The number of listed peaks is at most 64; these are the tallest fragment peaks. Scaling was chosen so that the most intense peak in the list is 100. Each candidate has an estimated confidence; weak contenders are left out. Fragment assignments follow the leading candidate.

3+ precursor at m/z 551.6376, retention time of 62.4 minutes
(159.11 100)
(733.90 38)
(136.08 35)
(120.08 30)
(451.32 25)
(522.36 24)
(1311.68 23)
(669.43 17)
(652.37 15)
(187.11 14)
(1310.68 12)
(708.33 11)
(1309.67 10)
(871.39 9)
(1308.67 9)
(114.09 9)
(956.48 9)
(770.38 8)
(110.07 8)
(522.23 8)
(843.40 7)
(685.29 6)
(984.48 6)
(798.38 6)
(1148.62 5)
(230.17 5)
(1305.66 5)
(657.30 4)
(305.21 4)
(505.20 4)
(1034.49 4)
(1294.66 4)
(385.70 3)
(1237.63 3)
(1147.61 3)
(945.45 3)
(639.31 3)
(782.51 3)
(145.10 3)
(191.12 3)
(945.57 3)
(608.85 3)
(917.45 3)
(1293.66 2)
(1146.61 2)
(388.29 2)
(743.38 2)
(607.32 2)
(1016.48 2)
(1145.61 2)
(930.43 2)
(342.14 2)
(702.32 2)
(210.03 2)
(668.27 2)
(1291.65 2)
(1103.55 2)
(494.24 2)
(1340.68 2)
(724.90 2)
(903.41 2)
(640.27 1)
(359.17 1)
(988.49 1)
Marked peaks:
  120.08 immonium F
  136.08 immonium Y
  159.11 a2+
  187.11 b2+
  305.21 whole tag
  359.17 int. SDR
  451.32 y1+
  522.23 int. YSDR
  522.36 y2+
  608.85 y7++
  652.37 y8++
  669.43 y3+
  708.33 b6+
  724.90 y9-H2O++
  733.90 y9++
  782.51 y4+
  843.40 a7+
  871.39 b7+
  945.57 y5+
  956.48 a8+
  984.48 b8+
Assignment: SVYSDRYIFAK[+304.2071]
P(correct): 0.99
Modifications: a TMTpro tag on K11; Formula: C71[13C]7H118N16[15N]2O21; Explained intensity: 67%; Bonds covered: 8 of 10; Source protein: Deoxyguanosine kinase, mitochondrial (Dguok, Q9QX60); Position in protein: 143-153; Species: Mus musculus; Observed mass: 1651.891 Da; Order taken from the database: S1-V2, D5-R6

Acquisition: Organisms in this study: Acyrthosiphon pisum and Mus musculus. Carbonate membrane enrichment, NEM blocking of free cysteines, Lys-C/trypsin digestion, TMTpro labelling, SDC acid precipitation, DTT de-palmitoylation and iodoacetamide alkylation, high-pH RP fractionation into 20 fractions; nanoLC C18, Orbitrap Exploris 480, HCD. Proteins were digested with trypsin. These are HCD spectra.